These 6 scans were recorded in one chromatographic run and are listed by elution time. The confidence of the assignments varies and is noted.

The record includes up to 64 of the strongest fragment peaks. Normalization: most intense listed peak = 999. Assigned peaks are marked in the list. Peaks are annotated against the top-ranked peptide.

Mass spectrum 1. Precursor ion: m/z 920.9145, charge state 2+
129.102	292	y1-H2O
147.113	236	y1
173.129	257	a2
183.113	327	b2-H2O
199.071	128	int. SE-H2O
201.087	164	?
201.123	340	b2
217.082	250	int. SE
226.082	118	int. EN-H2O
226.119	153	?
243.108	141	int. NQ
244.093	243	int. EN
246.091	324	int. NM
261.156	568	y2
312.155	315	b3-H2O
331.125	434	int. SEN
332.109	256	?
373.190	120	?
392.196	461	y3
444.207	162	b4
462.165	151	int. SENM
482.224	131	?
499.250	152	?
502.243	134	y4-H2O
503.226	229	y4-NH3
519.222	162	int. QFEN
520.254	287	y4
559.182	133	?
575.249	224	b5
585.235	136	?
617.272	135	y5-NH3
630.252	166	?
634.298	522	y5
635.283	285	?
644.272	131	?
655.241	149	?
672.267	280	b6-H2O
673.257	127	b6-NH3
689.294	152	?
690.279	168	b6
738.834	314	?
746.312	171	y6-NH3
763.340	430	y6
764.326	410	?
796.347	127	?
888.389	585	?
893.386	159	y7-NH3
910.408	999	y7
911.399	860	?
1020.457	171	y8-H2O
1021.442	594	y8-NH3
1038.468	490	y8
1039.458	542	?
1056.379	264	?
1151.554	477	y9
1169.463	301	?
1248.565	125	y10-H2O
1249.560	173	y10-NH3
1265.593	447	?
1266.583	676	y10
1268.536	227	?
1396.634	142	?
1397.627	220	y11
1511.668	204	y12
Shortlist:
#1 ISENMN(deam)LQFENQMNK (prob. 90%)
#2 ISEN(deam)MNLQFENQMNK (prob. 5%)
The doubt is over which residue is modified.

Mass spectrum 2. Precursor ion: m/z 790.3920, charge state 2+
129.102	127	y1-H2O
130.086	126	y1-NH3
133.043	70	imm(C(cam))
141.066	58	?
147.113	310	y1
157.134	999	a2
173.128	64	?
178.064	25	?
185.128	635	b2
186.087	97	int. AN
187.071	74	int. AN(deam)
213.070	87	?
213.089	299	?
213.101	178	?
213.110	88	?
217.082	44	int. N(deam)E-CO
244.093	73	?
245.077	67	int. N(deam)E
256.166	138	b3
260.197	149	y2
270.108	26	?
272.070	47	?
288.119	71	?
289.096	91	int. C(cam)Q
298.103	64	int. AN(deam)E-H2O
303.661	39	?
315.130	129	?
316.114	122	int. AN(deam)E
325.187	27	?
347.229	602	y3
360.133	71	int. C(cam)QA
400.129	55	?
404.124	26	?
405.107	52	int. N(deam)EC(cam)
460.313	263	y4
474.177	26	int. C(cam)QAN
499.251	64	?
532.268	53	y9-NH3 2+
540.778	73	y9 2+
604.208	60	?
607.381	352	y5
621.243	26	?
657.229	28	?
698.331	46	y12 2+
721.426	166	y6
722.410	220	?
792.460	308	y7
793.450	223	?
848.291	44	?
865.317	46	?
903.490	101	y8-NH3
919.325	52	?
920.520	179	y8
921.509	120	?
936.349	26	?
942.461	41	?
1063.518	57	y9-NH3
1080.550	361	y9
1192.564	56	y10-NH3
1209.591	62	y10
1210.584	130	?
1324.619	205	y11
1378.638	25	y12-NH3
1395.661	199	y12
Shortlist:
#1 AIAN(deam)EC(cam)QANFISIK (prob. 95%)

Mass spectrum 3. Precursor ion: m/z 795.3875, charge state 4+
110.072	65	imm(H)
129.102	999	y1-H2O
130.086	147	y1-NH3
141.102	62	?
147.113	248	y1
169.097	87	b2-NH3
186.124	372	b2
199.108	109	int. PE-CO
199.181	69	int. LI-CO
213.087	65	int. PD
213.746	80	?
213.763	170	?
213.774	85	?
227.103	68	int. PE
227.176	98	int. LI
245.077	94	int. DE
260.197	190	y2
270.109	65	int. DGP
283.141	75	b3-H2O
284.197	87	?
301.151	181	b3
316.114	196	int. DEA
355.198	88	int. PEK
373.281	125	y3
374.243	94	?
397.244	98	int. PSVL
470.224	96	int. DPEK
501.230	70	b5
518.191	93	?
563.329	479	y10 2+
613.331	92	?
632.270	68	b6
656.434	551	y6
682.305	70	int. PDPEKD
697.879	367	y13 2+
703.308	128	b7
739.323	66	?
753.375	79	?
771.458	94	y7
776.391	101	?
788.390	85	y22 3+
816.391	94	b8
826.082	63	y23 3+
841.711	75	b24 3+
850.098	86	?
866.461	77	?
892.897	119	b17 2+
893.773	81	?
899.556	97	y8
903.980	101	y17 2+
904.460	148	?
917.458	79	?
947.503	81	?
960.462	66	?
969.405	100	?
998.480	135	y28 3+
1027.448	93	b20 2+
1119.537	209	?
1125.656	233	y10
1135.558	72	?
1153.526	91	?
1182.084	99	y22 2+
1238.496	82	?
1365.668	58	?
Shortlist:
#1 GKDEAMAIGGHW(diox)SPSLDGPDPEKDPSVLIK (prob. 85%)
#2 something else (prob. 15%)

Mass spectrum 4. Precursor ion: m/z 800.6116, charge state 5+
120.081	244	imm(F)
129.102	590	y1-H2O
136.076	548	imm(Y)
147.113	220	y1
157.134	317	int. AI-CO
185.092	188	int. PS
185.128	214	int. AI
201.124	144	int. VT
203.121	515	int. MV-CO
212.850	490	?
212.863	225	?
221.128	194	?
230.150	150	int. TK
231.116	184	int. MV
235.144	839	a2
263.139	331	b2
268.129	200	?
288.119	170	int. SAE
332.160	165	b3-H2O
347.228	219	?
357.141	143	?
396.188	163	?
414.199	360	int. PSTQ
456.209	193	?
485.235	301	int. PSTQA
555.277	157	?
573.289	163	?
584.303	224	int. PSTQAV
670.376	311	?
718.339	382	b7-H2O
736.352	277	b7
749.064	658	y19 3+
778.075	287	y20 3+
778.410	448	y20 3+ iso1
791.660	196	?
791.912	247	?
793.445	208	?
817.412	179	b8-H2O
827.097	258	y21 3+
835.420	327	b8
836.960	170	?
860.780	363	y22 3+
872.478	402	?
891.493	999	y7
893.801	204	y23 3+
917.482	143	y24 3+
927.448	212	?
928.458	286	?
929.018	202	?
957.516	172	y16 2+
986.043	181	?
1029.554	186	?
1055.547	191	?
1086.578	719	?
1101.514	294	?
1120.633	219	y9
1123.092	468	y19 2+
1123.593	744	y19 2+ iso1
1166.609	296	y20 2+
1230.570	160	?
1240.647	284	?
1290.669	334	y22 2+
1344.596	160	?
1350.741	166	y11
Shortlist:
#1 YVSAESVVPSTQAVTFSPSFHNQAIMVTKPVQEYKK selected as M+1 (prob. 80%)
#2 YVSAESVVPSTQ(deam)AVTFSPSFHNQAIMVTKPVQEYKK (prob. 10%)
Either deamidation, or the instrument picked a heavier isotope.

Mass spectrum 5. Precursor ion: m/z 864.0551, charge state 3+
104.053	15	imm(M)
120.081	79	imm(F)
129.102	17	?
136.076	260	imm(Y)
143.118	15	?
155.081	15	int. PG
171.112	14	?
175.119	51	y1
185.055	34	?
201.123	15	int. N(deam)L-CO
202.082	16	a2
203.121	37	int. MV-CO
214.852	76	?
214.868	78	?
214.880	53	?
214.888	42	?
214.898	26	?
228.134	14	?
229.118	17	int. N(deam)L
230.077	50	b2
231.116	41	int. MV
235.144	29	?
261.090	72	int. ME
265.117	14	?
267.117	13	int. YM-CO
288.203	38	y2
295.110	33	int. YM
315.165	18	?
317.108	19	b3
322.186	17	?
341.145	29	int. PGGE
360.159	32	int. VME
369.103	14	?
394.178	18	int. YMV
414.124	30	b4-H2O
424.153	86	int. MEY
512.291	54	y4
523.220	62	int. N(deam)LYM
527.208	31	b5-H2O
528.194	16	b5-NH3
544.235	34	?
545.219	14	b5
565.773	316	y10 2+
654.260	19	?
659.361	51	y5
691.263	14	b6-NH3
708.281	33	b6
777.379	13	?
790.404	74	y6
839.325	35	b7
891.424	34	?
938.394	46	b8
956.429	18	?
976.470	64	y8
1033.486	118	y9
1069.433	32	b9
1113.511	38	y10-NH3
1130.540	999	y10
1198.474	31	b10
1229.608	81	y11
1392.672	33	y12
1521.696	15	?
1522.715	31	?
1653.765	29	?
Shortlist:
#1 DNSN(deam)LYMVMEYVPGGEMFSHLR (prob. 95%)

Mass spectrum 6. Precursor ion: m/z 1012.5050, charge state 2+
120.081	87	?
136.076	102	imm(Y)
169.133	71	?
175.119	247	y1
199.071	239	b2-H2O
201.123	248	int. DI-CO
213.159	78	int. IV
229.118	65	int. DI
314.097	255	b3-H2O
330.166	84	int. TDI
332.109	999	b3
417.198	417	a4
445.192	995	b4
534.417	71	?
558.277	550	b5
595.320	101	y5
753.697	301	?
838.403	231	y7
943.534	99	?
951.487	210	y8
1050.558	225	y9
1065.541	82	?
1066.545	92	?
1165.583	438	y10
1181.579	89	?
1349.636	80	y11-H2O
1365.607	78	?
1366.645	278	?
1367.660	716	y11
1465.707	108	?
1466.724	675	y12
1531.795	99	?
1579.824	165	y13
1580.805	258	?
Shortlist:
#1 DTDIIVW(ox)DVINESGLYR (prob. 75%)
#2 something else (prob. 25%)

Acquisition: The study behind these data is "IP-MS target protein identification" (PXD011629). Monoclonal antibodies were used to immunoprecipitate their target proteins from cell culture extracts, maize or zebrafish tissue lysates. The specific bands, identified by comparison with a negative antibody control on SDS-PAGE and Western blot, were excised and analysed by LC-MS/MS to identify the antigen. Recorded for this sample: material: SDS-PAGE gel band of immunoprecipitate; treatment: immunoprecipitation with monoclonal antibody; extract: antibody pull-down, in-gel digest. Digested with trypsin. Note that fragmentation was by HCD.